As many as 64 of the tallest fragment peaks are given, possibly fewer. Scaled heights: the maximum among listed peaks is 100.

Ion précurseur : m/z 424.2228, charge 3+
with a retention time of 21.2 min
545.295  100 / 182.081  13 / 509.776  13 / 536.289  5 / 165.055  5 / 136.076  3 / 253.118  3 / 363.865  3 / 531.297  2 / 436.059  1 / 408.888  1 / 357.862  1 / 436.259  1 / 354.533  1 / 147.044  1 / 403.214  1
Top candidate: RRKDFVSEAY
ID confidence: uncertain, 60%
Neutral mass: 1269.647 Da
Ion assignments:
y1	182.08
y2	253.12
b8++	509.78
b9++	545.30
b9-H2O++	536.29
immonium Y	136.08

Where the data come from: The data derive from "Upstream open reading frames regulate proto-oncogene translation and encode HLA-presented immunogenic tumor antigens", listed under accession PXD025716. Taxon: Homo sapiens. The sample: material: CD34-enriched hematopoietic progenitor cells from mobilized blood; clinical group: benign (no hematological malignancy); extract: HLA class I peptides (W6/32 immunoaffinity); method: nano-LC-MS/MS, Orbitrap Fusion Lumos, CID, positive. Keep in mind that nobody digested this sample with a protease before measuring it. The spectra were recorded with CID fragmentation.